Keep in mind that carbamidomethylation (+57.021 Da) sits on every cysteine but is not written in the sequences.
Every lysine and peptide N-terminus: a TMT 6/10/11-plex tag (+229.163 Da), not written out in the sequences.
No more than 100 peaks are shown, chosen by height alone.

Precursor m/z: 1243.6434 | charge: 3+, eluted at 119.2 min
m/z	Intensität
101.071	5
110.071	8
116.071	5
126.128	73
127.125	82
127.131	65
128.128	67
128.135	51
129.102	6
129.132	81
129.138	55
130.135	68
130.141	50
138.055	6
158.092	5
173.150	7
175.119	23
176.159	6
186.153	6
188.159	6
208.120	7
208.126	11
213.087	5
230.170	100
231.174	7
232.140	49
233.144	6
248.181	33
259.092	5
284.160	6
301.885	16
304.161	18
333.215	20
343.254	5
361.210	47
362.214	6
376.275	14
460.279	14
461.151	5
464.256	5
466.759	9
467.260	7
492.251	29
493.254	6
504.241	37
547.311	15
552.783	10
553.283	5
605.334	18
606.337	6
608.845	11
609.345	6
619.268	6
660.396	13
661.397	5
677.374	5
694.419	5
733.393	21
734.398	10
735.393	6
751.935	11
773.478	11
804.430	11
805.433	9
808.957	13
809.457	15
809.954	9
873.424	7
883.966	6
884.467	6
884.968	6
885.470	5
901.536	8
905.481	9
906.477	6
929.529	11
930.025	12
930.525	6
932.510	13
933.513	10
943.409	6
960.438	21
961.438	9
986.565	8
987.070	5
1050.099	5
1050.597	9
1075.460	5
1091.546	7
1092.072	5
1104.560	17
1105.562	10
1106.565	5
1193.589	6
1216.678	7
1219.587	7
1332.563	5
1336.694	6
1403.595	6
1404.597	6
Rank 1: MVSLLQEKNDLQLQVQAEQDNLNDAEER
Certainty: near certain
Chemical formula: C151[13C]8H264N42[15N]2O56S | Theoretical neutral mass: 3727.9093 Da | Precursor mass error: -0.2 ppm | Backbone bonds with an ion: 18 of 27 | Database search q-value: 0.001 | Organism: Mus musculus | Stretches of unproven order: E7-K8, N9-D10, L11-Q12, L13-Q14, V15-Q16, E18-Q19, N21-N23, A25-E26
Peak assignments: 230.17 = whole tag, 127.13 = reporter, 129.13 = reporter, 126.13 = reporter, 130.14 = reporter, 128.13 = reporter, 127.13 = reporter, 129.14 = reporter, 128.14 = reporter, 130.14 = reporter, 361.21 = b1, 504.24 = y4, 175.12 = y1, 960.44 = y8, 333.22 = a1, 304.16 = y2, 809.46 = b10(2+) iso1, 547.31 = b3, 460.28 = b2, 808.96 = b10(2+), 660.40 = b4, 930.03 = b12(2+) iso1, 929.53 = b12(2+), 773.48 = b5, 961.44 = y8 iso1, 1050.60 = b14(2+) iso1, 809.95 = b10(2+) iso2, 901.54 = b6, 231.17 = whole tag iso1, 619.27 = y5, 943.41 = y8-17, 1404.60 = y12 iso1, 1403.60 = y12, 930.53 = b12(2+) iso2, 362.21 = b1 iso1, 1050.10 = b14(2+), 661.40 = b4 iso1, 101.07 = imm. Q, 694.42 = b8(2+), 1332.56 = y11, 158.09 = y1-17, 1075.46 = y9

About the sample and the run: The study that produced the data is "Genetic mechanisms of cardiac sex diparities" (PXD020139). organism=Mus musculus. Sample details: material: heart; mixed conditions: sexes and strains or genotypes in one TMT set; fraction: 3. Protease: trypsin. The instrument in this experiment was Q Exactive HF; ions were fragmented by HCD.